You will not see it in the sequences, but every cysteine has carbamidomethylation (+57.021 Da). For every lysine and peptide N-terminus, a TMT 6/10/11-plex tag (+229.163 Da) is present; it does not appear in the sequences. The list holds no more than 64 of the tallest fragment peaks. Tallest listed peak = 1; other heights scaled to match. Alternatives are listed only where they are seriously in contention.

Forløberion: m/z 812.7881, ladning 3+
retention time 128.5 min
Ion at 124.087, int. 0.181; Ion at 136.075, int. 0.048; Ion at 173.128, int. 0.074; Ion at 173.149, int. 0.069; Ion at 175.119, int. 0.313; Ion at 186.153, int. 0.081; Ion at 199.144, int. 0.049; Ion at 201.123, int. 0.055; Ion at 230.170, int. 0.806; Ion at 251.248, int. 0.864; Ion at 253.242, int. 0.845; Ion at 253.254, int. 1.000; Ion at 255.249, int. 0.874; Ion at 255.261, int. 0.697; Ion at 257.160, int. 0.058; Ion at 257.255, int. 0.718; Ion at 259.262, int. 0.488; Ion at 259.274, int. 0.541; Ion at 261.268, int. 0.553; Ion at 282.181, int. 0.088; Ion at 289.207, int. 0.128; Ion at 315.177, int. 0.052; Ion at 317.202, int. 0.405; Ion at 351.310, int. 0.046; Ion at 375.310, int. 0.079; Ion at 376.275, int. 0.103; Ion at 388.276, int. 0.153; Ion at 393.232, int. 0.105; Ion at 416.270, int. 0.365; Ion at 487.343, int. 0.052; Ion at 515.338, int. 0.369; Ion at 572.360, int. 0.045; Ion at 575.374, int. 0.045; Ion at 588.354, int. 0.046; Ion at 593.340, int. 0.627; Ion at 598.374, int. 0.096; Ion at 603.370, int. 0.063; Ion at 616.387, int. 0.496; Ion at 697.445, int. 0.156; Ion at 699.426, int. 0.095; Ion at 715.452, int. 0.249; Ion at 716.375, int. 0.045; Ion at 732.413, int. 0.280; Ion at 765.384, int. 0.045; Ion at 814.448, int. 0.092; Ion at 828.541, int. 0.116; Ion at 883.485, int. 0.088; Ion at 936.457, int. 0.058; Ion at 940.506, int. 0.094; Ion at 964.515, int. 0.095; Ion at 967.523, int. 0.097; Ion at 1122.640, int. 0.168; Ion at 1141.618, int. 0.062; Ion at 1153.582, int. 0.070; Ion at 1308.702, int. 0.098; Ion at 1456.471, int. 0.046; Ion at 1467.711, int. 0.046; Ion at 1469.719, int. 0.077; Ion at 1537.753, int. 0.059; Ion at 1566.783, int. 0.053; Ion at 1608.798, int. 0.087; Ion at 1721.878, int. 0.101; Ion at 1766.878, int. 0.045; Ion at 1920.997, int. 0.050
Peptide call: SVVTVLANDADKGDYGVVR [99%]
Elemental formula: C101[13C]8H180N26[15N]2O34
Precursor error: -0.0 ppm
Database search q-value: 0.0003
Order not shown by the fragments: N8-D9, A10-D11, G13-D14, Y15-V18
Peak assignments: 136.075 (imm. Y), 175.119 (y1+), 230.170 (whole tag), 257.160 (y2-NH3+), 289.207 (a1+), 317.202 (b1+), 388.276 (a2+), 416.270 (b2+), 487.343 (a3+), 515.338 (b3+), 593.340 (y5+), 598.374 (b4-H2O+), 616.387 (b4+), 697.445 (b5-H2O+), 715.452 (b5+), 765.384 (y7+), 828.541 (b6+), 1122.640 (y8+), 1308.702 (y10+), 1537.753 (y12+), 1608.798 (y13+), 1721.878 (y14+)

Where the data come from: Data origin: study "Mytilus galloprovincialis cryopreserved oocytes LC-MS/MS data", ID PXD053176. Sample source (organism): Mytilus galloprovincialis. Conditions of this sample: material: oocytes; multiplexed conditions: seawater control, DMSO 1.5 M, ethylene glycol 1.5 M, each cryoprotectant with flash freezing or monitored slow freezing; fraction: 4. Peptides were generated by digestion with trypsin. The instrument used was LTQ Orbitrap Elite.